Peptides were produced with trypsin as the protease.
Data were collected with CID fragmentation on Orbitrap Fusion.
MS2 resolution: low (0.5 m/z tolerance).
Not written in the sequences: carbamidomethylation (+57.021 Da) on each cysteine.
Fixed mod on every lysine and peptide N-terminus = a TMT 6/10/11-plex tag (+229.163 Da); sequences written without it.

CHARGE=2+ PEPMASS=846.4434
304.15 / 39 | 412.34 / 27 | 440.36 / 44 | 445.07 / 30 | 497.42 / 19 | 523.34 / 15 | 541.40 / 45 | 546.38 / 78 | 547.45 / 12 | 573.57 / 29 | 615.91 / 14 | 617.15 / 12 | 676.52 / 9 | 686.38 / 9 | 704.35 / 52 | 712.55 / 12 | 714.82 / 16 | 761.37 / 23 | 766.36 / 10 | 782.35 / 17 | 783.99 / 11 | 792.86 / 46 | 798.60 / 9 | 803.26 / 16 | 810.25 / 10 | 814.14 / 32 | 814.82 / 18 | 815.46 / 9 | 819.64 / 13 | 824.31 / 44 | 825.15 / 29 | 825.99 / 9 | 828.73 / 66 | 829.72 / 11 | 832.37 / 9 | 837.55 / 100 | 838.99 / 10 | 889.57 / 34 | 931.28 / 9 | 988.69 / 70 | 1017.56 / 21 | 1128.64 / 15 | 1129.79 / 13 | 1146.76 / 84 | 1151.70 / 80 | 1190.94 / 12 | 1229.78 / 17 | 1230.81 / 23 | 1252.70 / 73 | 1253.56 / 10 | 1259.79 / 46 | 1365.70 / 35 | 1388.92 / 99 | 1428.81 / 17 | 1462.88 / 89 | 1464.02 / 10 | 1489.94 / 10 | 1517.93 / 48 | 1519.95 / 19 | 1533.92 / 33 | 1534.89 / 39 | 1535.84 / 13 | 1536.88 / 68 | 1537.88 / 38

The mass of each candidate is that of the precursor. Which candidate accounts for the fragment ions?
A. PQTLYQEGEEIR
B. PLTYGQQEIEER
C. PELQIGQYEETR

(B)
Matches (b and y ions) = 5 for A, 18 for B and 4 for C.

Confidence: almost certain, 99%
Marked peaks: 304.15 [y2] | 546.38 [y4] | 803.26 [y6] | 988.69 [y8] | 1151.70 [y9] | 1252.70 [y10] | 1365.70 [y11] | 440.36 [b2] | 541.40 [b3] | 704.35 [b4] | 761.37 [b5] | 889.57 [b6] | 1017.56 [b7] | 1146.76 [b8] | 1259.79 [b9] | 1388.92 [b10] | 1517.93 [b11] | 523.34 [b3-H2O] | 686.38 [b4-H2O] | 1128.64 [b8-H2O] | 412.34 [a2] | 676.52 [a4] | 837.55 [prec-H2O++] | 547.45 [y4 13C] | 1129.79 [b8-H2O 13C] | 1253.56 [y10 13C]